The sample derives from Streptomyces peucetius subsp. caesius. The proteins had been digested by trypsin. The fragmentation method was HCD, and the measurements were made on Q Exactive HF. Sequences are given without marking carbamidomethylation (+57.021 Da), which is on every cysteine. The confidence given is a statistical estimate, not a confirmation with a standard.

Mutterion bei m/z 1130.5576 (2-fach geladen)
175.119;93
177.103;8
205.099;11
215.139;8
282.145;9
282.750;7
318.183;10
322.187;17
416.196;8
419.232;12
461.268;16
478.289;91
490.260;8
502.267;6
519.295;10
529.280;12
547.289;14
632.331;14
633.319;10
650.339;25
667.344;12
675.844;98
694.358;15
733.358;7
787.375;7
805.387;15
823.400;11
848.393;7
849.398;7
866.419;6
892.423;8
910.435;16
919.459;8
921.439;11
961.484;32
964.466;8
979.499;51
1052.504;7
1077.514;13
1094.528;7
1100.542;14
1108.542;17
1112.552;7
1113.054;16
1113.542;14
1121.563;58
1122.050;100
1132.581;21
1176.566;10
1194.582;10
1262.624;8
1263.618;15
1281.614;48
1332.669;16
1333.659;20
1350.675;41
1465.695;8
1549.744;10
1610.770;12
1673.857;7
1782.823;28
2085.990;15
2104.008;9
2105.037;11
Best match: GFLTGAFTDAGKDLSEGDFRR (0.99)
Chemical formula: C99H150N28O33 | Calculated monoisotopic mass: 2259.0920 Da | Bond coverage: 13 of 20 | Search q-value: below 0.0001 | Order taken from the database: G1-F2, G5-A6, A10-K12, S15-E16, G17-D18, F19-R20
Peak identities:
ion	m/z
y1	175.119
a2	177.103
b2	205.099
int(LT)	215.139
b3	318.183
b4	419.232
y3-NH3	461.268
y3	478.289
a6	519.295
b6-H2O	529.280
b6	547.289
y5-H2O	632.331
y5-NH3	633.319
y5	650.339
y12²⁺	675.844
b7	694.358
y13²⁺	733.358
y7	866.419
b9-H2O	892.423
b9	910.435
y17²⁺	921.439
y8-H2O	961.484
y8	979.499
y9	1094.528
parent-H2O²⁺	1121.563
parent-NH3²⁺	1122.050
y11-NH3	1262.624
b13-H2O	1263.618
b13	1281.614
y12-H2O	1332.669
y12-NH3	1333.659
y12	1350.675
y13	1465.695
y14-NH3	1549.744
b16	1610.770
b18	1782.823
b20	2085.990